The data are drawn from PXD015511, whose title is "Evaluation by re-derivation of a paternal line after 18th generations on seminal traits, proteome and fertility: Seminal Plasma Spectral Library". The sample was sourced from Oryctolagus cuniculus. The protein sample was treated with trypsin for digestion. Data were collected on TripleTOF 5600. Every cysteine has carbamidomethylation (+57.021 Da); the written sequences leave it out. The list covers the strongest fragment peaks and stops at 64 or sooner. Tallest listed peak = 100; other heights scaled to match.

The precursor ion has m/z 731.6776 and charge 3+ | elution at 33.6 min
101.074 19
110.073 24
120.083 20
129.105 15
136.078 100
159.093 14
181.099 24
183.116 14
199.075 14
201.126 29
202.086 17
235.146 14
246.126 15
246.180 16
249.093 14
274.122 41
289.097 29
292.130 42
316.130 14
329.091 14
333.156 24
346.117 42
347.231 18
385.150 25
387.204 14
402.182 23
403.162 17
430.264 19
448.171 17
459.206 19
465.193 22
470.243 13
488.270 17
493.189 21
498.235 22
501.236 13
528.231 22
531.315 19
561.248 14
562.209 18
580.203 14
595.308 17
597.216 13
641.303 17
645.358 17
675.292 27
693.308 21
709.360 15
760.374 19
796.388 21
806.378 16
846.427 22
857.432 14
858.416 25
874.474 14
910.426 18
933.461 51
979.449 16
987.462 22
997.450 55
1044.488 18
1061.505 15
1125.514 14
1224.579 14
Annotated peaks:
246.180 y2 +VK
347.231 y3 +T
595.308 y5 +TM[Oxidation]
709.360 y6 +N
796.388 y7 +S
910.426 y8 +N
997.450 y9 +S
1125.514 y10 +Q
274.122 b2 +IC
402.182 b3 +Q
459.206 b4 +G
693.308 b6 +FS
806.378 b7 +L
430.264 y4-CH4SO
531.315 y5-CH4SO
645.358 y6-CH4SO
846.427 y8-CH4SO
933.461 y9-CH4SO
979.449 y9-H2O
1224.579 y11-CH4SO
385.150 b3-NH3
675.292 b6-H2O
246.126 a2
292.130 internal GFS
333.156 internal QGF
346.117 internal CQG
493.189 internal CQGF
120.083 Imm-F
136.078 Imm-Y
Proposed sequence: ICQGFSLVYQSNSNTM[Oxidation]TVK (0.90)
Modifications: oxidation on M16
Monoisotopic mass: 2192.0242 Da
Mass error: -6.0 ppm
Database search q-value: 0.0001
Protein match: CUB domain-containing protein (LOC103351441, A0A5F9C668)
Species: Oryctolagus cuniculus
Precursor neutral mass: 2192.011 Da